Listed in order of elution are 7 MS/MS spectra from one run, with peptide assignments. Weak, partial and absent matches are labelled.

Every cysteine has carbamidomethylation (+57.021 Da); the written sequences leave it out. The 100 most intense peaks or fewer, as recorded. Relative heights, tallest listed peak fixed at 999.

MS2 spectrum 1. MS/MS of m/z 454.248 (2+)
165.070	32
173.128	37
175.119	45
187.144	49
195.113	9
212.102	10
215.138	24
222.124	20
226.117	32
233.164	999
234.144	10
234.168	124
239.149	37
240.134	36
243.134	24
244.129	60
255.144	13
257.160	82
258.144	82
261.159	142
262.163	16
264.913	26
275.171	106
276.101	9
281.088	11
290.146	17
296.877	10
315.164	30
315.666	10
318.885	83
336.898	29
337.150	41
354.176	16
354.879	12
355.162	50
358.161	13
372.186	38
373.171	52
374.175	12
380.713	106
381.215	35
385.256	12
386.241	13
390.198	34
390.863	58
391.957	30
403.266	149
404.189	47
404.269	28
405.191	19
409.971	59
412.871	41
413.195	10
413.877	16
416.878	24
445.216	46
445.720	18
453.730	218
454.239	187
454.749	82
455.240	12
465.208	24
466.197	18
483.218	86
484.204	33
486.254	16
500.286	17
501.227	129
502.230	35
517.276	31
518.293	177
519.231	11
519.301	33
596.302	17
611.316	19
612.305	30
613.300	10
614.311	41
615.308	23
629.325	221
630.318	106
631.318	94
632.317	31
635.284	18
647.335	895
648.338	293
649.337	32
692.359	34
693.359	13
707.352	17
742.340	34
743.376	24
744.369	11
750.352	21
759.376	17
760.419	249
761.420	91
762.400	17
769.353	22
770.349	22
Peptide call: FIEDKQK (85%)
PTMs: none | Cleavages seen: 5 of 6
Ions assigned: [(215.138, "internal IE-CO"), (233.164, "a2"), (234.168, "a2 13C"), (243.134, "internal IE"), (244.129, "internal DK"), (257.160, "y2-H2O"), (258.144, "y2-NH3"), (261.159, "b2"), (262.163, "b2 13C"), (275.171, "y2"), (315.164, "y5-H2O^2"), (315.666, "y5-H2O^2 13C"), (355.162, "internal EDK-H2O"), (358.161, "internal IED"), (372.186, "internal DKQ"), (373.171, "internal EDK"), (374.175, "internal EDK 13C"), (380.713, "y6^2"), (381.215, "y6^2 13C"), (385.256, "y3-H2O"), (386.241, "y3-NH3"), (390.198, "b3"), (403.266, "y3"), (404.269, "y3 13C"), (486.254, "internal IEDK"), (500.286, "y4-H2O"), (501.227, "internal EDKQ"), (502.230, "internal EDKQ 13C"), (518.293, "y4"), (519.301, "y4 13C"), (629.325, "y5-H2O"), (647.335, "y5"), (648.338, "y5 13C"), (649.337, "y5 13C2"), (743.376, "b6-H2O"), (760.419, "y6"), (761.420, "y6 13C")]

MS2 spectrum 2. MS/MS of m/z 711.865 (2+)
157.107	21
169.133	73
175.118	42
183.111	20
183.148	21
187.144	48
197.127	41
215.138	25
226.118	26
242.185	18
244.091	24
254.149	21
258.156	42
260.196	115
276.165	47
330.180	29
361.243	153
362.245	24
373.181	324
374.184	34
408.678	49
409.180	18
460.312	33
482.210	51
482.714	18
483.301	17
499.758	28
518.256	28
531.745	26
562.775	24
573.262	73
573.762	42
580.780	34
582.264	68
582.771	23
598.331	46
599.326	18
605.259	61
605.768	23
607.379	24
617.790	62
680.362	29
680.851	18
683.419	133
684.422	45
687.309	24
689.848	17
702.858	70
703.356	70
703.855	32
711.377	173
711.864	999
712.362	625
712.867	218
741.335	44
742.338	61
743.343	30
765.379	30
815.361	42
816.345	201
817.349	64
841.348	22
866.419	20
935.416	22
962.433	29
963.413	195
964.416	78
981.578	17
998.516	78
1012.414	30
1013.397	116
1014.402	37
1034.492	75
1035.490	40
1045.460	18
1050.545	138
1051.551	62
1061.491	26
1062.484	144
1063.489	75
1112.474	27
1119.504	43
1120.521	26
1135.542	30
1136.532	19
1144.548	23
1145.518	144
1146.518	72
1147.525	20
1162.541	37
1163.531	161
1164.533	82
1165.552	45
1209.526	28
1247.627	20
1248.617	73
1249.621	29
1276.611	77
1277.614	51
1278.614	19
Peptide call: unknown

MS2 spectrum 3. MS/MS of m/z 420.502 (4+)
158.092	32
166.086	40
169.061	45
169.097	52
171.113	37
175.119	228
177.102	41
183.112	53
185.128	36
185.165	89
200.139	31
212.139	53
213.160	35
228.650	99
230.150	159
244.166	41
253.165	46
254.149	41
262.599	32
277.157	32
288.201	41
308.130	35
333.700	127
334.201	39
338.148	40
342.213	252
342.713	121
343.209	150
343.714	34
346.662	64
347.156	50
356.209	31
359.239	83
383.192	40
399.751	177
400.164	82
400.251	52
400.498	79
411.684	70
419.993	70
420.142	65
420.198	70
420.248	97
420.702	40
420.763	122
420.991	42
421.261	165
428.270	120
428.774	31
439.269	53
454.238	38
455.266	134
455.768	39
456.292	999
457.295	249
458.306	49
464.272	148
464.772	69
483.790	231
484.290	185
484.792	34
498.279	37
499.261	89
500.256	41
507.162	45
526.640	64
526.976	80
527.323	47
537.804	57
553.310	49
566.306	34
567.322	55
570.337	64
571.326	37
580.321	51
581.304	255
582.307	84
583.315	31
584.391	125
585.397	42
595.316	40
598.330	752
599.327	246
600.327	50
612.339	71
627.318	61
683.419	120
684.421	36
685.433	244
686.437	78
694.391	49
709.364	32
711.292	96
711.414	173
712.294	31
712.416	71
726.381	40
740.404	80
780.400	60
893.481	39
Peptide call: unassigned

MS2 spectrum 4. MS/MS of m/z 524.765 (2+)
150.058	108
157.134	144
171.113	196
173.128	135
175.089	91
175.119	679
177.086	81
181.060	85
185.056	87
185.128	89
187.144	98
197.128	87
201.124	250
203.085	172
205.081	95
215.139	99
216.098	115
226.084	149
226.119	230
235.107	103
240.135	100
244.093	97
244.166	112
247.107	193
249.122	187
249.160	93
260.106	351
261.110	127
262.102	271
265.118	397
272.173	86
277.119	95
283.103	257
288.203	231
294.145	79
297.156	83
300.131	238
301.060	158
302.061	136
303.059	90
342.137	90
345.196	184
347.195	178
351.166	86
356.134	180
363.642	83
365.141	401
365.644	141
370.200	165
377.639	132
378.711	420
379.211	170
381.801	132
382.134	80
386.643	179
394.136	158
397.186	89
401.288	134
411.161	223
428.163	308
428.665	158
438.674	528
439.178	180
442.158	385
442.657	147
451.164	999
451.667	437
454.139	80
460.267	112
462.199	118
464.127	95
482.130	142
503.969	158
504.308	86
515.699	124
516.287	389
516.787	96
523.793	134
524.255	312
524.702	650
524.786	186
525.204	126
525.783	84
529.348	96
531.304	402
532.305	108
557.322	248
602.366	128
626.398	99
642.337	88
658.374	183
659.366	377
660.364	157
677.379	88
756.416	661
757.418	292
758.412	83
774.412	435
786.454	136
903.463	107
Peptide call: no confident match

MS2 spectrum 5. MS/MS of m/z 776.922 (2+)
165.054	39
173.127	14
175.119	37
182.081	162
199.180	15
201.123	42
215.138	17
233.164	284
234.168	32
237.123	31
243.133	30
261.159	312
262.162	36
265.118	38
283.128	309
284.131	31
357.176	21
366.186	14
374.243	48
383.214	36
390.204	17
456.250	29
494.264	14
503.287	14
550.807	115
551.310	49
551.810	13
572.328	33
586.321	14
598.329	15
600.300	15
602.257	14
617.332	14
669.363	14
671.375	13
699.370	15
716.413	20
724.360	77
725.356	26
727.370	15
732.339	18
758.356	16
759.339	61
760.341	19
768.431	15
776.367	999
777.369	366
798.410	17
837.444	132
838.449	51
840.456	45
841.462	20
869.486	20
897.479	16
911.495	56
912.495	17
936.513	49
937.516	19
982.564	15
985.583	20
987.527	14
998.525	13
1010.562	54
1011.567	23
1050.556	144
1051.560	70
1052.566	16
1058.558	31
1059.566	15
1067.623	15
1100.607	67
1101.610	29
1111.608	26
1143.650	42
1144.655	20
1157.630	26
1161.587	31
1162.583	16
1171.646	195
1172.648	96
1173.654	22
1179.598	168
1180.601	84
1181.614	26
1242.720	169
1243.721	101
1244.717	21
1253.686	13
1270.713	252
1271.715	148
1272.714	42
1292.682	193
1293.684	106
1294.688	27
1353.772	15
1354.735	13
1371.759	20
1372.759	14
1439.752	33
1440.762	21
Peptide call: unidentified

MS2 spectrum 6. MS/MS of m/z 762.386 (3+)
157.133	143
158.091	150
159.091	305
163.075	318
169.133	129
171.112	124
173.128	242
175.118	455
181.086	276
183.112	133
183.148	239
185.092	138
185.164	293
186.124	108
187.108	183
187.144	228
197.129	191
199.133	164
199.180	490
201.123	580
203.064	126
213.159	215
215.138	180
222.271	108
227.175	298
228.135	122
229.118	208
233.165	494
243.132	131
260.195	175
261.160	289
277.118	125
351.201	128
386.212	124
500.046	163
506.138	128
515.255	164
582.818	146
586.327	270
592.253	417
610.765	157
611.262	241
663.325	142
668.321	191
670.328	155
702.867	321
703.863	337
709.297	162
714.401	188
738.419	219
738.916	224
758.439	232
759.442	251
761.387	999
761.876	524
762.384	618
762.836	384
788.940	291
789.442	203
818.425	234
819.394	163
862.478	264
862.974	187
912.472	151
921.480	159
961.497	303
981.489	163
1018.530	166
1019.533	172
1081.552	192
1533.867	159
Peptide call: none found

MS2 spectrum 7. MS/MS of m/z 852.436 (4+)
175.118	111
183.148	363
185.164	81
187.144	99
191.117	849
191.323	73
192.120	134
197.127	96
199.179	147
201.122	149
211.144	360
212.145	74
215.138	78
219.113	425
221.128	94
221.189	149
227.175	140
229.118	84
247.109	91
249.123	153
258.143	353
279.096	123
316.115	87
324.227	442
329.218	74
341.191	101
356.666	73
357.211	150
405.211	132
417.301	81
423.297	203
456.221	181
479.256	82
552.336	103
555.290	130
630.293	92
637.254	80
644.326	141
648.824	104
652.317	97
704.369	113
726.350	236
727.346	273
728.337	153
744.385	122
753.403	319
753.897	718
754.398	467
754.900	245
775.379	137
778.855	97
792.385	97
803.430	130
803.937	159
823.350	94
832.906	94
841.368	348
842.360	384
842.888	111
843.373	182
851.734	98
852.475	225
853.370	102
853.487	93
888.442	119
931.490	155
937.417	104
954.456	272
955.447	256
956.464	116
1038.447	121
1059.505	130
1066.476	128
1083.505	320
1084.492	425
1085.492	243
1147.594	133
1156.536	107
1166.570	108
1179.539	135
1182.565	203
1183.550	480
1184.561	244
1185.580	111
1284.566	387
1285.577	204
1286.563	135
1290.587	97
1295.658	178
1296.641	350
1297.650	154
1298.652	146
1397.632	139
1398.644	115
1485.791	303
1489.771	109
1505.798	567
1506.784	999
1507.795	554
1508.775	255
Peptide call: no confident match

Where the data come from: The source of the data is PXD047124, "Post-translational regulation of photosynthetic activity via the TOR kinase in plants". Taxonomy: Nicotiana benthamiana. Protein cleavage by trypsin. The peptide ions were fragmented by HCD; the mass spectrometer was Q Exactive.